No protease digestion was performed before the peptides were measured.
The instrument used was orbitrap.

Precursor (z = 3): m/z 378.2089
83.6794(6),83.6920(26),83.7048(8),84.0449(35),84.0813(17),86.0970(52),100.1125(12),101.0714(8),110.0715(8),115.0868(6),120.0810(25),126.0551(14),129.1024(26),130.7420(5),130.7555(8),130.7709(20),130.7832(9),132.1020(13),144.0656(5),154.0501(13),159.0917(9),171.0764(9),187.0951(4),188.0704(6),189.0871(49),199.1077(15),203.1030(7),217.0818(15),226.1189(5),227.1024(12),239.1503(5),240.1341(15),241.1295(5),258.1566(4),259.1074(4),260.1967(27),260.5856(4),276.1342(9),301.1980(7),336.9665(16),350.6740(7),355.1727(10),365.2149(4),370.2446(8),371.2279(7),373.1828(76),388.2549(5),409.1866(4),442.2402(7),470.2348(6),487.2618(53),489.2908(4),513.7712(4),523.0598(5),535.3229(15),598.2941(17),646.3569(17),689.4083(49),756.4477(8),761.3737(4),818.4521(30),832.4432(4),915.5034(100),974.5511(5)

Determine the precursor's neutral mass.
Neutral mass: 1131.605 Da; formula: (m/z − 1.00728) × 3.

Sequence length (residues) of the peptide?
Number of residues: 9.

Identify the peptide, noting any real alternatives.
TRDPQFQKL
Confidence: 99%

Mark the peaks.
  132.1020 y1
  260.1967 y2
  388.2549 y3
  535.3229 y4
  258.1566 b2
  373.1828 b3
  187.0951 b3++
  470.2348 b4
  598.2941 b5
  370.2446 y3-H2O
  371.2279 y3-NH3
  646.3569 y5-NH3
  241.1295 b2-NH3
  355.1727 b3-H2O
  442.2402 a4
  84.0449 Imm-Q-NH3
  84.0813 Imm-K-NH3
  86.0970 Imm-L/I
  101.0714 Imm-Q
  120.0810 Imm-F
Likely interfering peptide: SEPESIRKW (3+, m/z 377.86): b2 217.0818, y3 489.2908, y5 689.4083, y6 818.4521, y7 915.5034